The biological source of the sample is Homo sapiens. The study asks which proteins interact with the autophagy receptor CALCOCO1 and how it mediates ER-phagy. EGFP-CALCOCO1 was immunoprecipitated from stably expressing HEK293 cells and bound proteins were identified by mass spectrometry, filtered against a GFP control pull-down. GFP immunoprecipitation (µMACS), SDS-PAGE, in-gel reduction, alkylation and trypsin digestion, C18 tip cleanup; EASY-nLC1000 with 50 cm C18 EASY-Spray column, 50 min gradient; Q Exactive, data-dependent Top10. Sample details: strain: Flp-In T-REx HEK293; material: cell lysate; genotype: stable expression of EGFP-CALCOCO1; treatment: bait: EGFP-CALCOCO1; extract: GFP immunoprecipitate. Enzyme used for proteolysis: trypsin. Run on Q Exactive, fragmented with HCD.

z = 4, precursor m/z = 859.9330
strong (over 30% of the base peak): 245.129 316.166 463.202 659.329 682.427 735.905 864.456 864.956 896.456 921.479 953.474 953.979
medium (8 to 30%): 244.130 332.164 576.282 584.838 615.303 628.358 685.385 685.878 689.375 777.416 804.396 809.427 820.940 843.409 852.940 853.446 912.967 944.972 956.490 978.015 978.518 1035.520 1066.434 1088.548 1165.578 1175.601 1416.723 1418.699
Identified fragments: DK internal = 244.130; b3 = 332.164; b4 = 463.202; b5 = 576.282; y11(2+) = 584.838; y12(2+) = 628.358; y6 = 682.427; y13(2+) = 685.385; b6 = 689.375; y14(2+) = 735.905; b7 = 804.396; y15(2+) = 809.427; y16-64(2+) = 820.940; y16(2+) = 852.940; y16(2+)+i = 853.446; y17-64(2+) = 864.456; y17-64(2+)+i = 864.956; y17(2+) = 896.456; y18-64(2+) = 921.479; y18-17(2+) = 944.972; y18(2+) = 953.474; y18(2+)+i = 953.979; b12 = 1418.699
Peptide call: (+42.01)-AFAMIIDKLEEDINSSM(+15.99)TNSTAASRPPVTLR
Confidence: 85%
Not ruled out: -
Modified residues: acetylation on the N-terminus and oxidation on M17; Monoisotopic mass: 3435.7014 Da; Mass error: +0.4 ppm; Share of listed intensity explained: 66%; Cleavages seen: 15 of 30; Protein match: Poly(rC)-binding protein 1 (PCBP1, Q15365); Organism: Homo sapiens